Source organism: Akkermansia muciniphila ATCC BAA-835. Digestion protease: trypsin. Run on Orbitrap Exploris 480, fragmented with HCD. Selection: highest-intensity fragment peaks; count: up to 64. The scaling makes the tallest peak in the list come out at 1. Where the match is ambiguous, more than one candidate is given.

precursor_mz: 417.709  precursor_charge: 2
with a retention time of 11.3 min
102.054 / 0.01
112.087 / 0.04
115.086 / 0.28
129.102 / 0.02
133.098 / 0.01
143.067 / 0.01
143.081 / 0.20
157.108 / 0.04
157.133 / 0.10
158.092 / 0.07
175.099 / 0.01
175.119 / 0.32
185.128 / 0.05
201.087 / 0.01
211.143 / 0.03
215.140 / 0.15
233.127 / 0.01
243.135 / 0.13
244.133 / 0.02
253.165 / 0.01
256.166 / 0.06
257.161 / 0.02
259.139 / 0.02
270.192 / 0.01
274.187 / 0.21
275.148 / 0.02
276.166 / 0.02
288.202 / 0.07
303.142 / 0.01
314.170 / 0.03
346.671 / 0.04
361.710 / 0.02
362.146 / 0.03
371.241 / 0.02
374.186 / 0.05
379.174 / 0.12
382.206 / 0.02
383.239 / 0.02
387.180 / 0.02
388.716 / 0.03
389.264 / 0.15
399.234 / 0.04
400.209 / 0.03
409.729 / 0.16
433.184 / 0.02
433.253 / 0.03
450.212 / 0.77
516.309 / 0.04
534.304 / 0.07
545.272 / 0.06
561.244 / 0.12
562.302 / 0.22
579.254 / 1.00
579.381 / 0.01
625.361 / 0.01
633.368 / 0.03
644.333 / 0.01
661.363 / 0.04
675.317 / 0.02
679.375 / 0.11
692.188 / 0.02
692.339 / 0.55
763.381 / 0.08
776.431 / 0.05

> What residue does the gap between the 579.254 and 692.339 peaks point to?
The match is leucine or isoleucine (L/I): gap 113.085, residue mass 113.084.

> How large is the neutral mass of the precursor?
Using (m/z − 1.00728) × 2, the mass is 833.403 Da.

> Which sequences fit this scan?
#1 AALEACTR (confident)

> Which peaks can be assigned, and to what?
  175.119 y1
  276.166 y2
  379.174 y3
  450.212 y4
  579.254 y5
  692.339 y6
  346.671 y6^2+
  763.381 y7
  143.081 b2
  256.166 b3
  157.108 y1-H2O
  158.092 y1-NH3
  259.139 y2-NH3
  362.146 y3-NH3
  433.184 y4-NH3
  561.244 y5-H2O
  675.317 y6-NH3
  115.086 a2
  157.133 AL-CO internal
  185.128 AL internal
  201.087 EA internal
  215.140 LE-CO internal
  243.135 LE internal
  314.170 ALE internal
  102.054 imm(E)
  112.087 imm(R-NH3)

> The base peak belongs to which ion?
It is y5 at m/z 579.254: the last 5 residues (EACTR), charge 1+.